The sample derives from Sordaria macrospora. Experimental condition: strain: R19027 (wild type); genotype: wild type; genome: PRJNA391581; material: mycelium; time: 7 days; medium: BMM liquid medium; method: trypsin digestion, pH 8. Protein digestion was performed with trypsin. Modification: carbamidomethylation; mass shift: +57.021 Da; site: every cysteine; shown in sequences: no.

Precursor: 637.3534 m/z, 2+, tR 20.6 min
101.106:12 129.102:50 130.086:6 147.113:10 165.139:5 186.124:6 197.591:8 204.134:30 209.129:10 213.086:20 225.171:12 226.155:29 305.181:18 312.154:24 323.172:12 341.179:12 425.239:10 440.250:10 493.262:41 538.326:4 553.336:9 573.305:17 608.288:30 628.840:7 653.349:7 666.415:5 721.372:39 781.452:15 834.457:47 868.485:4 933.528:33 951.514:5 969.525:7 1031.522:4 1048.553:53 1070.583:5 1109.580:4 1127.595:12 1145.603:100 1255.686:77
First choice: KPDVLLDSTTGK
Conf.: almost certain, 99%
PTMs: none
Molecular formula: C55H96N14O20
Error: -0.2 ppm
Matched intensity: 87%
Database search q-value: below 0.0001
Measured neutral mass: 1272.692 Da
Residues the ladder does not order: none
Fragment ions: y1 at 147.11, y2 at 204.13, y3 at 305.18, y5 at 493.26, y6 at 608.29, y7 at 721.37, y8 at 834.46, y9 at 933.53, y10 at 1048.55, y11 at 1145.60, y11^2 at 573.31, b2 at 226.16, b3 at 341.18, b4 at 440.25, b5 at 553.34, b6 at 666.42, b7 at 781.45, b8 at 868.49, b9 at 969.53, b11 at 1127.60, y1-18 at 129.10, y1-17 at 130.09, y2-18 at 186.12, y10-17 at 1031.52, b2-17 at 209.13, b3-18 at 323.17, b9-18 at 951.51, b11-18 at 1109.58, a1 at 101.11, parent-17^2 at 628.84, internal PD at 213.09, internal PDV at 312.15, internal PDVL at 425.24, internal PDVLL at 538.33, internal PDVLLD at 653.35